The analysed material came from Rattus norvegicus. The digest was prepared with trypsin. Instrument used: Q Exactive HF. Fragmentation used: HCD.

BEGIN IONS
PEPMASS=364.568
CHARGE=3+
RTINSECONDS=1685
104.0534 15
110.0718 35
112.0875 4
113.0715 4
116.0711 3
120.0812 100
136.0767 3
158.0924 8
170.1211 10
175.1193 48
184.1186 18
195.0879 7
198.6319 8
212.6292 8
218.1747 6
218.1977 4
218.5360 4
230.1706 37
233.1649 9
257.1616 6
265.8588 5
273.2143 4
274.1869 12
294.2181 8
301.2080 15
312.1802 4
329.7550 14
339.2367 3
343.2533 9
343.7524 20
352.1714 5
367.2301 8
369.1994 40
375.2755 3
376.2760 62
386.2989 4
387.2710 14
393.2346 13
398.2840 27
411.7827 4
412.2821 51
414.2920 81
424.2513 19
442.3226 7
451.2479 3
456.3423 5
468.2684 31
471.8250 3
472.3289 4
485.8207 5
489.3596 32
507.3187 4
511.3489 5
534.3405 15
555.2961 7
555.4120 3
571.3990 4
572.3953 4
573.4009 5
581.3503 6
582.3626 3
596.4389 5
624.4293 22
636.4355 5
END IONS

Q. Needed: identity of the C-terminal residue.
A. R, that is, arginine.

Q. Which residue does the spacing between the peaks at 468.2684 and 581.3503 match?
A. The residue mass of leucine or isoleucine (L/I) is 113.0841, which matches the gap of 113.0819.

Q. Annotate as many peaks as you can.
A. 110.0718 [imm H]; 112.0875 [imm R-NH3]; 158.0924 [y1-NH3+]; 175.1193 [y1+]; 230.1706 [cleaved tag]; 273.2143 [a1+]; 301.2080 [b1+]; 312.1802 [y2+]; 352.1714 [y3-NH3+]; 369.1994 [y3+]; 386.2989 [a2+]; 414.2920 [b2+]; 468.2684 [y4+]; 511.3489 [b3+]; 581.3503 [y5+]; 596.4389 [a4+]; 624.4293 [b4+]

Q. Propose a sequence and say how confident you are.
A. (tmt)-ALPLVGHR
Reliability: 0.99

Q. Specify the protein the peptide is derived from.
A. Protein disulfide-isomerase A4 (Pdia4, P38659), residues 391 to 398.

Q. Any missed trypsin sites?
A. None present.

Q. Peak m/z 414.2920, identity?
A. m/z 414.2920 is b2+: the first 2 residues (AL), charge 1+.

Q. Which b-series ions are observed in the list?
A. b1, b2, b3 and b4.